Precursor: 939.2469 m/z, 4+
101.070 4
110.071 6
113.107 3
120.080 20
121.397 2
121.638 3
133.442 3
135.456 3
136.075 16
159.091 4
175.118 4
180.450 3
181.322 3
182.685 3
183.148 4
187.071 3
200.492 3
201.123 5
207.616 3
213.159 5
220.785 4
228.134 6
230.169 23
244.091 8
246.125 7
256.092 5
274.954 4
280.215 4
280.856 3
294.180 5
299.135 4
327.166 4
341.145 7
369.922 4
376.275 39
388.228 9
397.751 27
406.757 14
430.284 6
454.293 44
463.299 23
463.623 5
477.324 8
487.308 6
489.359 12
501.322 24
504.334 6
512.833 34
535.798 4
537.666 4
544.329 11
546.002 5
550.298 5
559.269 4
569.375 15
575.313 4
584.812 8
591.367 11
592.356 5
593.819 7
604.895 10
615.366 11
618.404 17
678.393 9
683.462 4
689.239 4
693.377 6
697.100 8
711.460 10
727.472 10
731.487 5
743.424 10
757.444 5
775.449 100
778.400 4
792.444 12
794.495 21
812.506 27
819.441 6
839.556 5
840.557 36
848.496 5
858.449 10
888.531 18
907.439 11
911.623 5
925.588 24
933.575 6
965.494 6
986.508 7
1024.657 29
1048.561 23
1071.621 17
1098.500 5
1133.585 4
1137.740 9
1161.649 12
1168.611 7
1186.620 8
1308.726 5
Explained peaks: y1 +K[+229.1629] at 376.28 | y2 +T at 477.32 | y3 +N at 591.37 | y4 +S at 678.39 | y5 +P at 775.45 | y5++ at 388.23 | y6 +L at 888.53 | y7 +C[+57.0215] at 1048.56 | y8 +L at 1161.65 | y9 +F at 1308.73 | b2 +[+229.1629]-SL at 430.28 | b3 +A at 501.32 | b5 +PI at 711.46 | b6 +T at 812.51 | b7 +L at 925.59 | b8 +V at 1024.66 | b9 +L at 1137.74 | y5-H2O at 757.44 | b6-H2O at 794.50 | a5 at 683.46 | int. LV at 213.16 | int. PSN at 299.14 | immonium F at 120.08 | immonium Y at 136.08 | intact tag at 230.17
Proposed peptides:
1. [+229.1629]-SLAPITLVLAEDGTIVDDDDYFLC[+57.0215]LPSNTK[+229.1629], probability 99%
Modifications: a TMT 6/10/11-plex tag on the N-terminus, carbamidomethylation on C24 and a TMT 6/10/11-plex tag on K30
Chemical formula: C162[13C]8H271N35[15N]2O55S
Calculated mass: 3752.9476 Da
Precursor error: +2.9 ppm
Intensity explained: 44%
Bond coverage: 16 of 29
Organism: Felis catus
Neutral mass: 3752.958 Da
Order not fixed by the main ion series: S1-L2, P4-I5, A10-Y21

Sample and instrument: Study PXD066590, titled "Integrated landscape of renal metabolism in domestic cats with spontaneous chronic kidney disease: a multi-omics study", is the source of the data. Material from Felis catus was analysed. Recorded for this sample: material: kidney cortex. The peptides come from proteins digested with trypsin. Acquisition was done on Orbitrap Fusion Lumos.